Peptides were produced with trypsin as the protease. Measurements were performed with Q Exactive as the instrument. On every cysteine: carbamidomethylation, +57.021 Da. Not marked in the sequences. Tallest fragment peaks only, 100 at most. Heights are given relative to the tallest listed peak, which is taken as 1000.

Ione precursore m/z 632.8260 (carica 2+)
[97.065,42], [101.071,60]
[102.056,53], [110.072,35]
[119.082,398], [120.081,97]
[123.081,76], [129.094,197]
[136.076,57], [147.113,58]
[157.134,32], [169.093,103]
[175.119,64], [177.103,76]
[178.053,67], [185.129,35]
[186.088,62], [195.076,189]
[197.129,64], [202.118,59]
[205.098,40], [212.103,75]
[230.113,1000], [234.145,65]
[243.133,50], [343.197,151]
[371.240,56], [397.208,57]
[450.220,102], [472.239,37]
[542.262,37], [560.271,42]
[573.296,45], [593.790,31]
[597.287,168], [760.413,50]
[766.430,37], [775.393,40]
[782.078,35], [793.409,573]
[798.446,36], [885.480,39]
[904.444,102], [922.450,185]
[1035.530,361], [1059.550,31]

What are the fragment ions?
* 147.11 = y1 +K
* 234.15 = y2 +S
* 450.22 = y4 +SE
* 597.29 = y5 +F
* 793.41 = y7 +PV
* 397.21 = y7^2+
* 922.45 = y8 +E
* 1035.53 = y9 +I
* 230.11 = b2 +TQ
* 343.20 = b3 +I
* 472.24 = b4 +E
* 775.39 = y7-18
* 904.44 = y8-18
* 573.30 = y10-18^2+
* 212.10 = b2-18
* 202.12 = a2
* 197.13 = PV internal
* 243.13 = IE internal
* 560.27 = PVFSE internal
* 101.07 = imm. Q
* 102.06 = imm. E
* 120.08 = imm. F

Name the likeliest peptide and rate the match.
TQIEPVFSESK - 99%

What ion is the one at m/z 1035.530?
The ion y9 gives the peak at m/z 1035.530; it corresponds to the last 9 residues (IEPVFSESK), charge 1+.

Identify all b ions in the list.
b2, b3 and b4.

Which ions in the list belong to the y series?
y1, y2, y4, y5, y7, y8 and y9.